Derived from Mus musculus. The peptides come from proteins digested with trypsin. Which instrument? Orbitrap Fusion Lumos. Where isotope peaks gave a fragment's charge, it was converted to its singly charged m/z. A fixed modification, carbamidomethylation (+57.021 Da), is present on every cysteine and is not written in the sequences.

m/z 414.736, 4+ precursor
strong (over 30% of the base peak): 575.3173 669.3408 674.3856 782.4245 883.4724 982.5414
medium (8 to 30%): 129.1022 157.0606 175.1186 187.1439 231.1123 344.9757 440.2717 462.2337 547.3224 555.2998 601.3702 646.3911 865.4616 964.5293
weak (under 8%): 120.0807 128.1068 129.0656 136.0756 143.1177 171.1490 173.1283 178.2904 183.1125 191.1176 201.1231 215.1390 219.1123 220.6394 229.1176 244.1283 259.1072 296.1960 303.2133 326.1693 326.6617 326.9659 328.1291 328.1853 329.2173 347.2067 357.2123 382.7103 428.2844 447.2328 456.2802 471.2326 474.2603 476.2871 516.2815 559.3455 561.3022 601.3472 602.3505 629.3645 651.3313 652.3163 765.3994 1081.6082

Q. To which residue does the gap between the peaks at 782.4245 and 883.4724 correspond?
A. With a residue mass of 101.0477, threonine (T) matches the gap of 101.0479.

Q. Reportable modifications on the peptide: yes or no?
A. Negative.

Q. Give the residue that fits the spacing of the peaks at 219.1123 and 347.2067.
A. The residue matching the gap of 128.0944 is lysine (K), residue mass 128.0950.

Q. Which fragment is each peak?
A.
  175.1186 y1 +R
  303.2133 y2 +K
  440.2717 y3 +H
  220.6394 y3++
  555.2998 y4 +D
  669.3408 y5 +N
  782.4245 y6 +I
  883.4724 y7 +T
  982.5414 y8 +V
  328.1853 y8+++
  1081.6082 y9 +V
  219.1123 b2 +AF
  347.2067 b3 +K
  462.2337 b4 +D
  575.3173 b5 +I
  674.3856 b6 +V
  651.3313 y5-H2O
  652.3163 y5-NH3
  326.1693 y5-H2O++
  326.6617 y5-NH3++
  765.3994 y6-NH3
  382.7103 y6-H2O++
  865.4616 y7-H2O
  964.5293 y8-H2O
  191.1176 a2
  547.3224 a5
  646.3911 a6
  173.1283 int VT-CO
  183.1125 int VT-H2O
  187.1439 int TI-CO
  201.1231 int VT
  215.1390 int TI
  229.1176 int DI
  244.1283 int KD
  357.2123 int KDI
  456.2802 int KDIV
  120.0807 immonium F

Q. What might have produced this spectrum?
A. AFKDIVVTINDHKR
How sure: confident, 99%

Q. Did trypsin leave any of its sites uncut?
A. Cleavage was missed after K3 and K13, for a total of 2.

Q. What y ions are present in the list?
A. y1, y2, y3, y4, y5, y6, y7, y8 and y9.

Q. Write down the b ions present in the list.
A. b2, b3, b4, b5 and b6.

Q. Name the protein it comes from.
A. Receptor-type tyrosine-protein phosphatase C (Ptprc, P06800), residues 764 to 777 (other genes whose proteins hold it: 1).